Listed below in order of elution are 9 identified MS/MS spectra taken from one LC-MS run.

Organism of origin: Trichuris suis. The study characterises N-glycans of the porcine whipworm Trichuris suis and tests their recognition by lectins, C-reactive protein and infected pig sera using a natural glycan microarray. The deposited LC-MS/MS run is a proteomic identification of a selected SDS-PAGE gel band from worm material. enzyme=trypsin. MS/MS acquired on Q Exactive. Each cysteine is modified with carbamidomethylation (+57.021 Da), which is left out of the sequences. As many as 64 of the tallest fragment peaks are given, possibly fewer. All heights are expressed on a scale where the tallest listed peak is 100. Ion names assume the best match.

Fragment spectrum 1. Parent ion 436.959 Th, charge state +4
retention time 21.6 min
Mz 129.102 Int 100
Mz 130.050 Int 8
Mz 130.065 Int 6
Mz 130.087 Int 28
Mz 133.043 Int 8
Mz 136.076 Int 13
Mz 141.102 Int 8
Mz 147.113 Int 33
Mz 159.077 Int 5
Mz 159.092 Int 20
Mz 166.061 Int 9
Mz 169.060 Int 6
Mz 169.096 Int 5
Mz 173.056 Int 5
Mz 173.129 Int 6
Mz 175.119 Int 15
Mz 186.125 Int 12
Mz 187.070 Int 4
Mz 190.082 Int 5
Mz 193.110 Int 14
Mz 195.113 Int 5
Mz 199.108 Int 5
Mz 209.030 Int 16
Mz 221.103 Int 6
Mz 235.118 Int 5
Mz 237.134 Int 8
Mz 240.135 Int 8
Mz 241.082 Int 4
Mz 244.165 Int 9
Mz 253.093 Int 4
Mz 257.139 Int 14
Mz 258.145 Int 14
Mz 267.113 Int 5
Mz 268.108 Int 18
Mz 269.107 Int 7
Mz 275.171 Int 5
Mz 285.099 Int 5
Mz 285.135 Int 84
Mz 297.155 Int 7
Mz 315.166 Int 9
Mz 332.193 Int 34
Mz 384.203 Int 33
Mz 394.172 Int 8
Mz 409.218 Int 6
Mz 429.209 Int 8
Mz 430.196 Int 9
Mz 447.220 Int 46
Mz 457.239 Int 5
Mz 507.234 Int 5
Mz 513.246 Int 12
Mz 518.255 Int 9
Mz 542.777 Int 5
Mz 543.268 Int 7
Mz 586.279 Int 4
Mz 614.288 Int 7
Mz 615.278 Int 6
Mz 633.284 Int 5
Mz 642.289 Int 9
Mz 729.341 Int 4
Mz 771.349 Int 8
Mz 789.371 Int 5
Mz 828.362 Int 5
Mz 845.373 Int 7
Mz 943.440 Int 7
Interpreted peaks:
129.102	y1-H2O
130.087	y1-NH3
147.113	y1
159.077	int. EG-CO
169.060	int. EG-H2O
173.056	int. N[Deamidated]G
186.125	int. GK
187.070	int. EG
237.134	int. HV
257.139	a2
258.145	y2-NH3
275.171	y2
285.135	b2
315.166	y3-NH3
332.193	y3
384.203	b3
429.209	y4-H2O
430.196	y4-NH3
447.220	y4
507.234	b9++
513.246	b4
518.255	y5
543.268	y11-H2O++
614.288	b11++
615.278	y6-H2O
633.284	y6
642.289	b5
789.371	y8
Suggested sequence: FHVEEEGKGVDAN[Deamidated]GQK
Estimated probability: 99%
Close rivals: nothing close

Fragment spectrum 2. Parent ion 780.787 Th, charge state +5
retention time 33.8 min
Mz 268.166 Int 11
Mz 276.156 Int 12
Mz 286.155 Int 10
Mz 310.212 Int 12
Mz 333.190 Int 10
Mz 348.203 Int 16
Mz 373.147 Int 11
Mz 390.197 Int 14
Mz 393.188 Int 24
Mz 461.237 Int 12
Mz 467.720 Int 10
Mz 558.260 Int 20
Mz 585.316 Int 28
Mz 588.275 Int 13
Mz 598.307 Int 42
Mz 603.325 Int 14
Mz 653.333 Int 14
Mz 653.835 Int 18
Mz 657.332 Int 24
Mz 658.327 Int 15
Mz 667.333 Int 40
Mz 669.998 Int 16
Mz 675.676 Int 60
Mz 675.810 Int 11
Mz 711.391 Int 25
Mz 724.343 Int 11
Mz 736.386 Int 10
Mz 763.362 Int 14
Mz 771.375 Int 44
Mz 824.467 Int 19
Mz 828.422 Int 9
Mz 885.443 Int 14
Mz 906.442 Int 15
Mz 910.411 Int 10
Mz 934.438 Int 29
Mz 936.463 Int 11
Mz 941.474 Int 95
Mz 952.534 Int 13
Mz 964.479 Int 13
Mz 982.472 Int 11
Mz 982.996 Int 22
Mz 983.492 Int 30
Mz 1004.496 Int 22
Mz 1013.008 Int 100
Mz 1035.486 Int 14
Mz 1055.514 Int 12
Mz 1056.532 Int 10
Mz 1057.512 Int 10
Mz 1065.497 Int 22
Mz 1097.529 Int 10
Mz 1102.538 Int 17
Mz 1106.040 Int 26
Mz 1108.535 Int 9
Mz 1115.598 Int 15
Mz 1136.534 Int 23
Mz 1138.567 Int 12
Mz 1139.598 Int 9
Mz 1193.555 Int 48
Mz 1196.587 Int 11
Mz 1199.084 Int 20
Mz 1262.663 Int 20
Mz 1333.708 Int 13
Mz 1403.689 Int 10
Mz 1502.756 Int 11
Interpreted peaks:
268.166	int. GPI
286.155	int. VW
310.212	int. PIV
333.190	y3
467.720	b8++
558.260	b5
588.275	b11-H2O++
598.307	y5
657.332	b6
675.676	y18+++
711.391	y6
771.375	b7
824.467	y7
828.422	y14++
885.443	y15++
906.442	a8
934.438	b8
952.534	y8
964.479	y17++
1004.496	y18-NH3++
1013.008	y18++
1035.486	b9
1097.529	y20-NH3++
1106.040	y20++
1108.535	a10
1115.598	y9
1136.534	b10
1193.555	b11
1199.084	y21++
1262.663	y10
1333.708	y11
1403.689	b13
1502.756	b14
Suggested sequence: RSGEQVNYTTGPIVWGEPGTNGQHAFYQLIHQGTR at M+1
Estimated probability: 99%
Close rivals: nothing close

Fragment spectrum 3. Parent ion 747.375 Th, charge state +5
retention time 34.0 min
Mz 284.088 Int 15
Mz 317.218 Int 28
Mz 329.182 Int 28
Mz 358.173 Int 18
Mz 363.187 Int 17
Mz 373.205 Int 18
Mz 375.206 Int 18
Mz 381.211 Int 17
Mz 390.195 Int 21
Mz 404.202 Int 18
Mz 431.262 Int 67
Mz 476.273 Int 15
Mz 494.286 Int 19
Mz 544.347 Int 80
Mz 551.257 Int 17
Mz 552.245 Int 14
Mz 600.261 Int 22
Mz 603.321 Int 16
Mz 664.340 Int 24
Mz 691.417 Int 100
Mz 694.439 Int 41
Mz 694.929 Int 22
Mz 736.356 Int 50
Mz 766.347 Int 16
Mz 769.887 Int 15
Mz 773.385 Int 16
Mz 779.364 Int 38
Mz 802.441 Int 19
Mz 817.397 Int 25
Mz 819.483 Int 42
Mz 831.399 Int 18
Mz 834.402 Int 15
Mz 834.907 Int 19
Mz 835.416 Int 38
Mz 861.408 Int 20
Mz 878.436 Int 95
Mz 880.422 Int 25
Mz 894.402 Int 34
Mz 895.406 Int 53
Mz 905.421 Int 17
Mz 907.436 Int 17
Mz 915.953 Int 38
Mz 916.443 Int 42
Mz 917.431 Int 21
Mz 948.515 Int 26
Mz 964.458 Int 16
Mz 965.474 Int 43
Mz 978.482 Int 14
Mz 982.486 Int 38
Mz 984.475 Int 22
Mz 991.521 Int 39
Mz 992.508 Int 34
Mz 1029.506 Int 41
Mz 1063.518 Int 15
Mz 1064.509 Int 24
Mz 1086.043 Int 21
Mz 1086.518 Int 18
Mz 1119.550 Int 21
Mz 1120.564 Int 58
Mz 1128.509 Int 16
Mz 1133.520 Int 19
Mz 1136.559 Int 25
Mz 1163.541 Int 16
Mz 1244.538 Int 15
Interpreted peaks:
317.218	y3
329.182	b3
664.340	b6
769.887	y14++
834.402	y15++
834.907	y15++ isotope
835.416	y15++ 2nd isotope
907.436	y16-NH3++
915.953	y16++
965.474	y17++
1029.506	y18++
1086.043	y19++
1136.559	y20++
1163.541	b11
Suggested sequence: SQIFSTAADNQPTVTIQVYEGERPMTADNHLLGK at M+1
Estimated probability: 85%
Close rivals: nothing close

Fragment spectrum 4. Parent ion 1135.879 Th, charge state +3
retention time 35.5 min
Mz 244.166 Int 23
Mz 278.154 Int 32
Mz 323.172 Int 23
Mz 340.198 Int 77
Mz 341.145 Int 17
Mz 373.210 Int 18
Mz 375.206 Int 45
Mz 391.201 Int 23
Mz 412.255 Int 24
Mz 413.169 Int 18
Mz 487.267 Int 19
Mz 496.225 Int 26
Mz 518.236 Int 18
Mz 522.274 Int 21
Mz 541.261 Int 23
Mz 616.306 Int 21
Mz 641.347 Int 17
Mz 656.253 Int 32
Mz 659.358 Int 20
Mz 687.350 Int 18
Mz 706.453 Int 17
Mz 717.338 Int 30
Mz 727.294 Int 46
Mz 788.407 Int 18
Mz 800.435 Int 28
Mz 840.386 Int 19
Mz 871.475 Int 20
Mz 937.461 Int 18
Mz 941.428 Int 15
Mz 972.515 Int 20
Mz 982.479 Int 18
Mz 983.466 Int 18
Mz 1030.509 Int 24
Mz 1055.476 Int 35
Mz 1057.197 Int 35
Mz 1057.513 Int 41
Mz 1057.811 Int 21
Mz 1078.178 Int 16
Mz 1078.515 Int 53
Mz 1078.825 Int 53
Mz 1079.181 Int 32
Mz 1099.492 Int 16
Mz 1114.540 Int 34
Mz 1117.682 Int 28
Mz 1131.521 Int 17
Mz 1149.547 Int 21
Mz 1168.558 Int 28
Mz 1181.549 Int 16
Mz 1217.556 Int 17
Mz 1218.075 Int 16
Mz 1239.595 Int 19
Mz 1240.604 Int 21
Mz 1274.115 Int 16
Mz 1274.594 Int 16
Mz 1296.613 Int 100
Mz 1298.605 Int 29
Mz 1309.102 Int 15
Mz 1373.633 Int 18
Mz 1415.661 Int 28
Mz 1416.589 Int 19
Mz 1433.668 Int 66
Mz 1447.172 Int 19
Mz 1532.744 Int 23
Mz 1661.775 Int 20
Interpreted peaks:
278.154	y2
340.198	int. PNK
487.267	int. PNKF
496.225	y4
522.274	b10++
616.306	int. PNKFE
641.347	b6-H2O
656.253	y5
659.358	b6
687.350	int. PNKFEA
717.338	y13++
727.294	y6
788.407	b7
840.386	y7
941.428	y8
972.515	b9
1055.476	y9
1078.178	y29+++
1078.515	y29+++ isotope
1168.558	y10
1181.549	y21++
1239.595	y11
1240.604	y11 isotope
1274.115	b24-H2O++
1274.594	b24-NH3++
1296.613	y12
1309.102	y24++
1373.633	y25++
1415.661	y13-H2O
1433.668	y13
1447.172	y26++
1532.744	y14
1661.775	y15
Suggested sequence: TAPNKFEALATHDTM[Oxidation]VEVHGALNTIACSMMK at M+1
Estimated probability: 98%
Close rivals: nothing close

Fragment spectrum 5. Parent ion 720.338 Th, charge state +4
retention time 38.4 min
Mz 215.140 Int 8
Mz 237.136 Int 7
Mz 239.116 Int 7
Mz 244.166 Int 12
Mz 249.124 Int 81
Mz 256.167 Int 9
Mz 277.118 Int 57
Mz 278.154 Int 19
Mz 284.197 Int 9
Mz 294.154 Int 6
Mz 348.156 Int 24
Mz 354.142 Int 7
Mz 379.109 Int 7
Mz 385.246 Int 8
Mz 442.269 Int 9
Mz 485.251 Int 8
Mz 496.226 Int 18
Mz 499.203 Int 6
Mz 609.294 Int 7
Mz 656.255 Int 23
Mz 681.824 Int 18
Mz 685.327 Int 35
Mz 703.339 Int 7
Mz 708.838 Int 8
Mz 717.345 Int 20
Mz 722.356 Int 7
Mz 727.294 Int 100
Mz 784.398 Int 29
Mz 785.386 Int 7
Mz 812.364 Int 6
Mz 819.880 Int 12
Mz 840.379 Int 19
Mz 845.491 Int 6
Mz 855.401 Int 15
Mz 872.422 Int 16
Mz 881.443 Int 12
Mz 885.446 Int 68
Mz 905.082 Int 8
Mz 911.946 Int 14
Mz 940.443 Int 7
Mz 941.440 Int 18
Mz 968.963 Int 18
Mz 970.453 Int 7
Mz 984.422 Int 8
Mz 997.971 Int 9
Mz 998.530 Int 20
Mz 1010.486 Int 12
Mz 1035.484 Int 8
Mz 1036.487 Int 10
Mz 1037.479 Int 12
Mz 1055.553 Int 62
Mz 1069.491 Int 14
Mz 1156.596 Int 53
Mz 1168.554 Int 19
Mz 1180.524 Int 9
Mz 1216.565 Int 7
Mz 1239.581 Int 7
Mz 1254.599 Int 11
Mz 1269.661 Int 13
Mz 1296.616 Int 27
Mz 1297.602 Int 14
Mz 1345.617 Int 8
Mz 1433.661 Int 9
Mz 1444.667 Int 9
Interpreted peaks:
215.140	int. TI
237.136	int. VH
239.116	int. TH
249.124	a2
256.167	int. ALA
277.118	b2
278.154	y2
294.154	int. VHG
348.156	b3
354.142	int. THD
379.109	int. CSM
442.269	int. LNTI
496.226	y4
656.255	y5
703.339	y19+++
708.838	y13-NH3++
717.345	y13++
727.294	y6
819.880	b15++
840.379	y7
855.401	b16++
872.422	y16-NH3++
911.946	b17++
941.440	y8
968.963	b18++
1010.486	b19-H2O++
1168.554	y10
1216.565	b11
1239.581	y11
1296.616	y12
1345.617	b12
1433.661	y13
1444.667	b13
Suggested sequence: FEALATHDTMVEVHGALNTIACSMMK at M+1
Estimated probability: 99%
Close rivals: nothing close

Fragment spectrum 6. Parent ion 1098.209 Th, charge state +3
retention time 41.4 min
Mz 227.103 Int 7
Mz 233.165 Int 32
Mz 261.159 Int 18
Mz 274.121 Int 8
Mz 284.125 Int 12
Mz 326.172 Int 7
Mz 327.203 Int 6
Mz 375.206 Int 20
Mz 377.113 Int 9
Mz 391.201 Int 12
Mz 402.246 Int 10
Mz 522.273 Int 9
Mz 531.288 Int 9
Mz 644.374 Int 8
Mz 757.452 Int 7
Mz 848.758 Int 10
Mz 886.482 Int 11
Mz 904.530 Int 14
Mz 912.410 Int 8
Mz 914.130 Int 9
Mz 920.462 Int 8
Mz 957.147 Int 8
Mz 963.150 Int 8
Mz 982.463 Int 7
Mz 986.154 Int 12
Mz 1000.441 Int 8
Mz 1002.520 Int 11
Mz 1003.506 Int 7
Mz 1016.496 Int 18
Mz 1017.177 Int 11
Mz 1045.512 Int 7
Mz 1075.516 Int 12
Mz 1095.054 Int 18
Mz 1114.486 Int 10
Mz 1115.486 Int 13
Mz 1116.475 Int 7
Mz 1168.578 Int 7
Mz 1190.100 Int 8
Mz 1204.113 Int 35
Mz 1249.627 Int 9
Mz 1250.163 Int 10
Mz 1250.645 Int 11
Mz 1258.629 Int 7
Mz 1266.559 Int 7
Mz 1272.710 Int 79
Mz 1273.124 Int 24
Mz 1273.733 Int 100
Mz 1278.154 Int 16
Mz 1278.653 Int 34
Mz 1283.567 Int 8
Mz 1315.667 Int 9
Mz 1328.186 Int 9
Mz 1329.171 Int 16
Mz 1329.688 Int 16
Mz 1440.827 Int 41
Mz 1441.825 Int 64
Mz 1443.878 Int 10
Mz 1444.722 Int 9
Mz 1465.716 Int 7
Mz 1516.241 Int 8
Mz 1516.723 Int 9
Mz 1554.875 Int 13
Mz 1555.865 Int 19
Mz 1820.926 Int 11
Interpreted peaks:
233.165	a2
261.159	b2
284.125	int. GPE
326.172	int. PEV
377.113	int. TDC
402.246	y3
531.288	y4
644.374	y5
757.452	y6
904.530	y7
1249.627	y22++
1272.710	y11
1278.154	y23++
1278.653	y23++ isotope
1440.827	y13
1441.825	y13 isotope
1555.865	y14
Suggested sequence: FLTDCVGPEVEEACKN[Deamidated]PAPGTIFLLENLR at M+2
Estimated probability: 90%
Close rivals: nothing close

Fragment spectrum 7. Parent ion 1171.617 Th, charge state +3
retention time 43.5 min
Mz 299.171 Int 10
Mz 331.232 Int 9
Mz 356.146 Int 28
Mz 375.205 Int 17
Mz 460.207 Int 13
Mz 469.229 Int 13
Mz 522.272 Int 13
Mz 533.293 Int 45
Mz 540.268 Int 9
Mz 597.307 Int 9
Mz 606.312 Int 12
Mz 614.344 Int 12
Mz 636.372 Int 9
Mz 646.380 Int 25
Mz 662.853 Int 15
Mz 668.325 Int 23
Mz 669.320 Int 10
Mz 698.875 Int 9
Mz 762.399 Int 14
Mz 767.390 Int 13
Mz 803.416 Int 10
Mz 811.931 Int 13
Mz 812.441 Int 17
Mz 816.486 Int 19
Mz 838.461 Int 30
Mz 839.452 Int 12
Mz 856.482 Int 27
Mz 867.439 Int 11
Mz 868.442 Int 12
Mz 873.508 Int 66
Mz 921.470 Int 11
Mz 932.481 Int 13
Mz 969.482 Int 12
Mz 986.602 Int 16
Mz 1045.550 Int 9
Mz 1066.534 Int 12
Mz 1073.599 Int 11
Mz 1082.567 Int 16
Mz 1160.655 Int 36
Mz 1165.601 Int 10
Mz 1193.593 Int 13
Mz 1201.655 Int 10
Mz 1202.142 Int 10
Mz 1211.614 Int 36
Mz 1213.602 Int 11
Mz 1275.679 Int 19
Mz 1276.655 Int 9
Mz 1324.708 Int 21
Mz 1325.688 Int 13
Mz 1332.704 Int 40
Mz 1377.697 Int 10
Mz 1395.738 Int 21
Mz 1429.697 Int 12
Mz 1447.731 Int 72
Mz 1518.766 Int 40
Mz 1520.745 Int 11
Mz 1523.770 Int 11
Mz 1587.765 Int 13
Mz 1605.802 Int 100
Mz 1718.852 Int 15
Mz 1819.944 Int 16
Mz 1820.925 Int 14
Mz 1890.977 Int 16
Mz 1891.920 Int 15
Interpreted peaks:
299.171	int. AQV
331.232	y3
356.146	int. PEE
469.229	int. PEEI
533.293	y5
540.268	int. PEEIA
597.307	b11-H2O++
606.312	b11++
636.372	b6-H2O
646.380	y6
662.853	b12++
668.325	int. PEEIAQ
762.399	b14++
803.416	y17++
811.931	b15++
816.486	y8
838.461	b8-H2O
839.452	b8-NH3
856.482	b8
873.508	y9
986.602	y10
1073.599	y11
1082.567	b10
1160.655	y12
1165.601	prec-H2O+++
1193.593	b11-H2O
1211.614	b11
1275.679	y13
1324.708	b12
1332.704	y14
1377.697	b28++
1395.738	b13
1429.697	y15-H2O
1447.731	y15
1518.766	y16
1523.770	b14
1587.765	y17-H2O
1605.802	y17
1718.852	y18
1819.944	y19
1890.977	y20
Suggested sequence: EISKPVTTPEEIAQVATISAN[Deamidated]GDSSIGGLISDALK
Estimated probability: 99%
Close rivals: nothing close

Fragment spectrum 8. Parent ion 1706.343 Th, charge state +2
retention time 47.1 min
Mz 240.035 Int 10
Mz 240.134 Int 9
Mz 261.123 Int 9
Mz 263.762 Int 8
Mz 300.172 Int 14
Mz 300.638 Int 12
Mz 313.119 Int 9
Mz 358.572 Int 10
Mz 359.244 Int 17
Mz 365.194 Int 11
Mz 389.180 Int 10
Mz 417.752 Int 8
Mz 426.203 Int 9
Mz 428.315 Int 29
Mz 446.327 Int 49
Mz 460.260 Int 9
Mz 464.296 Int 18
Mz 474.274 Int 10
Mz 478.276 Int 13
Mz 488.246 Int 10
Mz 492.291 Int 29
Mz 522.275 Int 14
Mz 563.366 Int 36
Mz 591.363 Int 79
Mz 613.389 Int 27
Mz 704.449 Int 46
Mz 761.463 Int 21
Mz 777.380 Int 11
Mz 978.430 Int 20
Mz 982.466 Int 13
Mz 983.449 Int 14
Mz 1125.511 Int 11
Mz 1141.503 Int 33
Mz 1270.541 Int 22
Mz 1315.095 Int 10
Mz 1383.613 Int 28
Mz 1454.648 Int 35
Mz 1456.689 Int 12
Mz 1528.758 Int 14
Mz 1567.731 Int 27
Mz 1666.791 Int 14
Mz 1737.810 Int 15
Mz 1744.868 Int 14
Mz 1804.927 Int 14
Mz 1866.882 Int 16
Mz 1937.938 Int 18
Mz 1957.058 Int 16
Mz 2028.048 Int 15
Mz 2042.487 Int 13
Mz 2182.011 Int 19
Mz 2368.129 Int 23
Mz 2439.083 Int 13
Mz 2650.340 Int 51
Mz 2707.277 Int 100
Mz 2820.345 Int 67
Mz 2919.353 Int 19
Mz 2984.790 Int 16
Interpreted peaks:
359.244	y3
365.194	int. GAHV
464.296	a5
474.274	y4
492.291	b5
563.366	a6
591.363	b6
704.449	b7
761.463	b8
978.430	y9
1141.503	y10
1270.541	y11
1383.613	y12
1454.648	y13
1528.758	y29++
1567.731	y14
1666.791	y15
1866.882	y17
1937.938	y18
1957.058	b20
2182.011	y20
2368.129	y22
2707.277	y26
2820.345	y27
Suggested sequence: ILGAHVIGPNAGEMIAEAVIALEYGASCEDIAR at M+1
Estimated probability: 90%
Close rivals: nothing close

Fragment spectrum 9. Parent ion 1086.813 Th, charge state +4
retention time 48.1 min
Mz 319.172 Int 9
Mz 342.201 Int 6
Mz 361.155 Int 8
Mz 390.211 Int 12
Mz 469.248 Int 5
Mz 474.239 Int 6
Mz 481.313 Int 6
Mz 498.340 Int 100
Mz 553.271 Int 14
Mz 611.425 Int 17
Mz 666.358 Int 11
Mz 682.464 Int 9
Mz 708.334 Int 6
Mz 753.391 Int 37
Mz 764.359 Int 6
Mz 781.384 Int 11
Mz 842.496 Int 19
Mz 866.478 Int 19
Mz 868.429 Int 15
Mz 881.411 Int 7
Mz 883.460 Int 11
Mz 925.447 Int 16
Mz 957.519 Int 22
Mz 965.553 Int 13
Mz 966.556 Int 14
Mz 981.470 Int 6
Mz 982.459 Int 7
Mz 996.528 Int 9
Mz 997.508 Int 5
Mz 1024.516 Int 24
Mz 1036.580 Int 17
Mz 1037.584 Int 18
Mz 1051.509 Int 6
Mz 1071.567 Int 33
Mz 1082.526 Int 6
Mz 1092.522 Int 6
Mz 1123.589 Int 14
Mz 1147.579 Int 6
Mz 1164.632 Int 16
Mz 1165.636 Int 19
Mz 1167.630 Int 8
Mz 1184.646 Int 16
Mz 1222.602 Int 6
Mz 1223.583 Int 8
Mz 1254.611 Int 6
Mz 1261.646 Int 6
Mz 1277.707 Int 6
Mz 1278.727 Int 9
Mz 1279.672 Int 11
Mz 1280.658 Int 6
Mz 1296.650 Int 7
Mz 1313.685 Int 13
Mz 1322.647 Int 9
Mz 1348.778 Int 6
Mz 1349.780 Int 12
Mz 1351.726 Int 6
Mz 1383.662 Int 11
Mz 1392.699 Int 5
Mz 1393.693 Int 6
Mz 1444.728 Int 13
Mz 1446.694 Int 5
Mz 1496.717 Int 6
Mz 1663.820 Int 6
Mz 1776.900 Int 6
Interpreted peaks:
342.201	int. LLD
481.313	y4-NH3
498.340	y4
611.425	y5
682.464	y6
753.391	a8
764.359	b8-NH3
781.384	b8
842.496	y7
957.519	y8
1071.567	y9
1092.522	b11
1167.630	y10-NH3
1184.646	y10
1223.583	b12
1296.650	y11-NH3
1313.685	y11
1322.647	b13
1444.728	y12
1663.820	b16
1776.900	b17
Suggested sequence: GDVLGPNQPVDMVLLDIPPMKDALDGVVMELNDCALPLLR at M+1
Estimated probability: 90%
Close rivals: nothing close